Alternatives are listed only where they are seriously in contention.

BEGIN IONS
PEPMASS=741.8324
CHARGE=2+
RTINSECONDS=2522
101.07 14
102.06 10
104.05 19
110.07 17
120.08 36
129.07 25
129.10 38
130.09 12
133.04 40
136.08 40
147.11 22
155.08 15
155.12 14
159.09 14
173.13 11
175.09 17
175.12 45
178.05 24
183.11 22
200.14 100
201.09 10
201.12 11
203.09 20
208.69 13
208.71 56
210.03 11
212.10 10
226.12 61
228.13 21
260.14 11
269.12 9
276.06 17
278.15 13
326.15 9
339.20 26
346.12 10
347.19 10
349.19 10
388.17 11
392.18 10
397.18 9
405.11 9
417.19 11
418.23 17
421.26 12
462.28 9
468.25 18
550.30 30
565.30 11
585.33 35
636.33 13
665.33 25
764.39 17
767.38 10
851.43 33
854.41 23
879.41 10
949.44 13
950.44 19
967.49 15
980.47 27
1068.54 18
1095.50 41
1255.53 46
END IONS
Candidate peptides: {"NLC[+57.0215]DESVDEFVR": "99%"}
Modifications: carbamidomethylation on C3; Molecular formula: C61H95N17O24S; Matched intensity: 37%; Measured neutral mass: 1481.650 Da; Order not fixed by the main ion series: N1-L2, F10-V11
Assigned peaks: [(102.06, "Imm-E"), (120.08, "Imm-F"), (133.04, "Imm-C(cam)"), (175.12, "y1"), (200.14, "a2"), (228.13, "b2"), (388.17, "b3"), (405.11, "C[+57.0215]DE internal"), (421.26, "y3"), (550.30, "y4"), (665.33, "y5"), (764.39, "y6"), (851.43, "y7"), (980.47, "y8"), (1095.50, "y9"), (1255.53, "y10")]
Looks chimeric with: AGAGSATLSMAFAAEK (2+, m/z 741.87): b2 129.07, y1 147.11, y3 347.19, y4 418.23, y5 565.30, y6 636.33, y7 767.38, y8 854.41, y9 967.49, y10 1068.54

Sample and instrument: The analysed material came from Macrostomum lignano. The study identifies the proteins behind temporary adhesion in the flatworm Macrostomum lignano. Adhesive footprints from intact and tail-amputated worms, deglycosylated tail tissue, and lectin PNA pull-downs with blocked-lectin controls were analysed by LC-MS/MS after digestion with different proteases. Sample conditions: strain: DV1; material: tail tissue; extract: deglycosylated. The peptides come from proteins digested with trypsin. MS instrument: Q Exactive | fragmentation: HCD.